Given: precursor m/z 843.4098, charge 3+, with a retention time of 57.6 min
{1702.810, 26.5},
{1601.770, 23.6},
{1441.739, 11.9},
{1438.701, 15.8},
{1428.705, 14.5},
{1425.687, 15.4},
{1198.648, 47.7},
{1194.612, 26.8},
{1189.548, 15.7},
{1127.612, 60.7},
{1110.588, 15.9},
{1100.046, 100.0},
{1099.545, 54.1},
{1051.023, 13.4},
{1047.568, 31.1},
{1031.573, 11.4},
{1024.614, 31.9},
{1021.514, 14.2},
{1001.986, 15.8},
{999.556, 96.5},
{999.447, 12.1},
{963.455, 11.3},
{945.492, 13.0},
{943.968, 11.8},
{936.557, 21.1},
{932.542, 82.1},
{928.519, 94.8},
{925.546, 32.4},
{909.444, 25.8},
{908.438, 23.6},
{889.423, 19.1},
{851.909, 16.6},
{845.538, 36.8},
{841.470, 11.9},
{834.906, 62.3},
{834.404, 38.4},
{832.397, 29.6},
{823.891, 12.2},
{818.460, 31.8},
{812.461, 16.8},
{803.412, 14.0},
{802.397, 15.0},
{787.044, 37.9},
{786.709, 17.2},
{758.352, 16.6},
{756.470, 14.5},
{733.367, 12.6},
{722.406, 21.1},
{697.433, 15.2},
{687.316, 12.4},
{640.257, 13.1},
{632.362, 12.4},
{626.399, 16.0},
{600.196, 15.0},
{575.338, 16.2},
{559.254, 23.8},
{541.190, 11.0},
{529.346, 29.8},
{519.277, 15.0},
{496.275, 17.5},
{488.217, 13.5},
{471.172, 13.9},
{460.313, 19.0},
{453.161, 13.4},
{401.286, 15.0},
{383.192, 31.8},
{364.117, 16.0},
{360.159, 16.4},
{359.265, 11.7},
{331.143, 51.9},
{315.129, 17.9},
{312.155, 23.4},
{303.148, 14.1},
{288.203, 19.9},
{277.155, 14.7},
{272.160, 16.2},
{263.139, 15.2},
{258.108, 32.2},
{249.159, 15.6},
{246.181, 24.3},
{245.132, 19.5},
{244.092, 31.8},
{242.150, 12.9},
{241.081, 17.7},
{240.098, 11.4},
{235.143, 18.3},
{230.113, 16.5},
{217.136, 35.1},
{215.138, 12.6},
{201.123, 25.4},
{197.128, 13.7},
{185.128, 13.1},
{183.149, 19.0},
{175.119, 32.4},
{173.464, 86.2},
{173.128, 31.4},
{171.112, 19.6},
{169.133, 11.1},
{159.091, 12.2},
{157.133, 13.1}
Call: VAC(cam)PVDAITYDEYNVSVIDKEK
Probability correct: 99%
Formula: C111H174N26O39S | Calculated monoisotopic mass: 2527.2152 Da | Mass error: -3.0 ppm | Intensity explained: 21% | Backbone bonds with an ion: 11 of 21 | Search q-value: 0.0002 | Measured neutral mass: 2527.208 Da | Order not shown by the fragments: V1-A2, V5-D6, A7-I8, D11-Y13, N14-V15, S16-V17, D19-K22
Fragment assignments: b2 at 171.112 | a3 at 303.148 | b3 at 331.143 | y4 at 519.277 | y5 at 632.362 | y19+++ at 733.367 | y20+++ at 786.709 | y20+++ iso1 at 787.044 | y7 at 818.460 | y14++ at 851.909 | b9-H2O at 909.444 | y16++ at 943.968 | y9 at 1031.573 | y18++ at 1051.023 | y19++ at 1099.545 | y19++ iso1 at 1100.046 | y12 at 1438.701 | y13 at 1601.770 | y14 at 1702.810
Looks chimeric with: QLDQAMAGDNIGALLR (2+, m/z 843.44): y1 at 175.119 | b2 at 242.150 | y2 at 288.203 | y3 at 401.286 | y5 at 529.346 | b6 at 687.316 | y7 at 756.470 | b7 at 758.352 | y9 at 928.519 | y10 at 999.556

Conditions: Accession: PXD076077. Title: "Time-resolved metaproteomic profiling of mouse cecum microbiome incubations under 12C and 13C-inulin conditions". Cleaved with trypsin. Fragmentation: HCD; instrument: Orbitrap Fusion.